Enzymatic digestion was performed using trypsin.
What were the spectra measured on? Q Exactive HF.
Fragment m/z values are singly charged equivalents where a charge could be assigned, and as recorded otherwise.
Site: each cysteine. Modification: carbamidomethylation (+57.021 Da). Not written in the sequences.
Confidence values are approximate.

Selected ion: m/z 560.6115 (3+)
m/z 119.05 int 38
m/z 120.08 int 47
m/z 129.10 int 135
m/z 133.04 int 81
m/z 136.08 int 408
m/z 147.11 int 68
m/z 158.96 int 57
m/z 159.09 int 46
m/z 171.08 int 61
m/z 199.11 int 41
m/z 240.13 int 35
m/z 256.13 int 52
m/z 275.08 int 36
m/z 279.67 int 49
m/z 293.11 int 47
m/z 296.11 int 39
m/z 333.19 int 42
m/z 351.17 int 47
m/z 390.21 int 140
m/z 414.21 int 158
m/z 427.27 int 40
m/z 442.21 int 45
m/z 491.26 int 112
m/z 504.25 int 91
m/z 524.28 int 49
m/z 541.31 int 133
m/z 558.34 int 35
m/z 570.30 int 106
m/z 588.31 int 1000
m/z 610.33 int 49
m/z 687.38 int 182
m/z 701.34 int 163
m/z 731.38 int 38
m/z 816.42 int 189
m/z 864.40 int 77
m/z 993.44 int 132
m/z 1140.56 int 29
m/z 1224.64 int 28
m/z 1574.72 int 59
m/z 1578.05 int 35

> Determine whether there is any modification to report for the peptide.
The answer is no.

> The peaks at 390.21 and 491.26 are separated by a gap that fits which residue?
Observed difference: 101.05. Matching residue: threonine (T). Residue mass: 101.05.

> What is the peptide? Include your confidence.
KQGLNCYEVPTGWK (0.99)

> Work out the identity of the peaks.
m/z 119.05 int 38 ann ?
m/z 120.08 int 47 ann b2-H2O²⁺
m/z 129.10 int 135 ann y1-H2O
m/z 133.04 int 81 ann immonium C(cam)
m/z 136.08 int 408 ann immonium Y
m/z 147.11 int 68 ann y1
m/z 158.96 int 57 ann ?
m/z 159.09 int 46 ann immonium W
m/z 171.08 int 61 ann ?
m/z 199.11 int 41 ann internal PT
m/z 240.13 int 35 ann b2-NH3
m/z 256.13 int 52 ann internal PTG
m/z 275.08 int 36 ann internal NC
m/z 279.67 int 49 ann ?
m/z 293.11 int 47 ann internal YE
m/z 296.11 int 39 ann ?
m/z 333.19 int 42 ann y2
m/z 351.17 int 47 ann b6²⁺
m/z 390.21 int 140 ann y3
m/z 414.21 int 158 ann ?
m/z 427.27 int 40 ann b4
m/z 442.21 int 45 ann internal PTGW
m/z 491.26 int 112 ann y4
m/z 504.25 int 91 ann ?
m/z 524.28 int 49 ann b5-NH3
m/z 541.31 int 133 ann b5
m/z 558.34 int 35 ann ?
m/z 570.30 int 106 ann y5-H2O
m/z 588.31 int 1000 ann y5
m/z 610.33 int 49 ann ?
m/z 687.38 int 182 ann y6
m/z 701.34 int 163 ann b6
m/z 731.38 int 38 ann ?
m/z 816.42 int 189 ann y7
m/z 864.40 int 77 ann b7
m/z 993.44 int 132 ann b8
m/z 1140.56 int 29 ann ?
m/z 1224.64 int 28 ann ?
m/z 1574.72 int 59 ann ?
m/z 1578.05 int 35 ann ?